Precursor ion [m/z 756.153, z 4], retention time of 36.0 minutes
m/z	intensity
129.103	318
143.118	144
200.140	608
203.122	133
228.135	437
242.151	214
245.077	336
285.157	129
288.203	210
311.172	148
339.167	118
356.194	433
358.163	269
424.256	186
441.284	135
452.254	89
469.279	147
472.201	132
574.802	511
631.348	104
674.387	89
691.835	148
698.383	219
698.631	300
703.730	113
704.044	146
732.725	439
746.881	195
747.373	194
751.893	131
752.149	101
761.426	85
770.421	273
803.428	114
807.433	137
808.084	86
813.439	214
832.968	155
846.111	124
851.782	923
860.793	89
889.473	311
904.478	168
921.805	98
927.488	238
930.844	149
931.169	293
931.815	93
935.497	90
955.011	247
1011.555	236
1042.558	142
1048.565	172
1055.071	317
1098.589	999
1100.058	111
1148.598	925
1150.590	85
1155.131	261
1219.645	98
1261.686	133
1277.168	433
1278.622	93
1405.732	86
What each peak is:
200.14: int. IN-28
228.14: int. IN
242.15: b3
245.08: int. DE
285.16: int. GIN
288.20: y2
339.17: b4-17
356.19: b4
358.16: int. IDE
441.28: a5
452.25: b5-17
469.28: b5
574.80: y9(2+)
631.35: y10(2+)
674.39: y5
732.73: y18(3+)
751.89: parent-17(4+)
752.15: parent-17(4+) iso1
770.42: y19(3+)
803.43: y6
813.44: y20(3+)
832.97: y13(2+)
851.78: y21(3+)
889.47: y22(3+)
904.48: y7
927.49: y23(3+)
955.01: y15(2+)
1011.56: y16(2+)
1055.07: y17(2+)
1098.59: y18(2+)
1148.60: y9
1155.13: y19(2+)
1219.65: y20(2+)
1261.69: y10
1277.17: y21(2+)
Peptide candidates: {"AGINIDEISSLEDFKKIPFTEKEELR": "99%"}
Mods: none
Elemental formula: C135H217N33O45
Theoretical neutral mass: 3020.5706 Da
Bond coverage: 16 of 25
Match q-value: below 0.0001
Protein's organism: Methanococcus maripaludis
Residues the ladder does not order: A1-I3, E12-D13, F14-K16, P18-F19, K22-E24, L25-R26

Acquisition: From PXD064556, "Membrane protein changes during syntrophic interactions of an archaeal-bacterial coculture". The study covers Nitratidesulfovibrio vulgaris str. Hildenborough and Methanococcus maripaludis S2. The proteins were cleaved with trypsin. How were the spectra acquired? On Orbitrap Exploris 480, using HCD.